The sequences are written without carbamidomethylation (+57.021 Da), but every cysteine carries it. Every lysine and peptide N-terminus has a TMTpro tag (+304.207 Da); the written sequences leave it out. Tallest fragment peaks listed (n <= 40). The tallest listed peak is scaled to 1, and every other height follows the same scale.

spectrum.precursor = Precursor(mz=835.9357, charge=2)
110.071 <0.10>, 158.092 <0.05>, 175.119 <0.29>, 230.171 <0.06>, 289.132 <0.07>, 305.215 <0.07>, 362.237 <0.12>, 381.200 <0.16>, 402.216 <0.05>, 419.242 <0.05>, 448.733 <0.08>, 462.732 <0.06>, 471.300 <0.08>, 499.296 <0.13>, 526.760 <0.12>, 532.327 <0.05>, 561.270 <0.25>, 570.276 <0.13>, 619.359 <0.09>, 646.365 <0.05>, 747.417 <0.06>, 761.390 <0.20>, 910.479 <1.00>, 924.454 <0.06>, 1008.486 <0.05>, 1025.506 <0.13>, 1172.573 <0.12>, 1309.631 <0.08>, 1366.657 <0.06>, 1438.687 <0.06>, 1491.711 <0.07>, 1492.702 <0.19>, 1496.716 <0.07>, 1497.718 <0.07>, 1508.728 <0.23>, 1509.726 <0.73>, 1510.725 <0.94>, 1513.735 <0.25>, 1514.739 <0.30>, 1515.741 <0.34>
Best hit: GHFDYQSLLMR (99%)
Mass error: -0.2 ppm | Cleavages seen: 9 of 10 | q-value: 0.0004 | Source protein: Ubiquitin-conjugating enzyme E2 Z (UBE2Z, Q9H832) | Location: 306-316 | Protein's organism: Homo sapiens | Observed mass: 1669.857 Da
Fragment annotation:
| m/z | ion |
|---|---|
| 110.071 | imm. H |
| 158.092 | y(1)-NH3 |
| 175.119 | y(1) |
| 289.132 | y(2)-NH3 |
| 305.215 | cleaved tag |
| 362.237 | b(1) |
| 402.216 | y(3)-NH3 |
| 419.242 | y(3) |
| 462.732 | b(5)(2+) |
| 471.300 | a(2) |
| 499.296 | b(2) |
| 526.760 | b(6)(2+) |
| 532.327 | y(4) |
| 561.270 | b(7)-H2O(2+) |
| 570.276 | b(7)(2+) |
| 619.359 | y(5) |
| 646.365 | b(3) |
| 747.417 | y(6) |
| 761.390 | b(4) |
| 910.479 | y(7) |
| 924.454 | b(5) |
| 1008.486 | y(8)-NH3 |
| 1025.506 | y(8) |
| 1172.573 | y(9) |
| 1309.631 | y(10) |

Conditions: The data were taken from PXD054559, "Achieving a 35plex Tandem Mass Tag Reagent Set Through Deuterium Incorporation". Species: Homo sapiens. Recorded for this sample: material: cells. The digest was prepared with trypsin. The peptide ions were fragmented by HCD.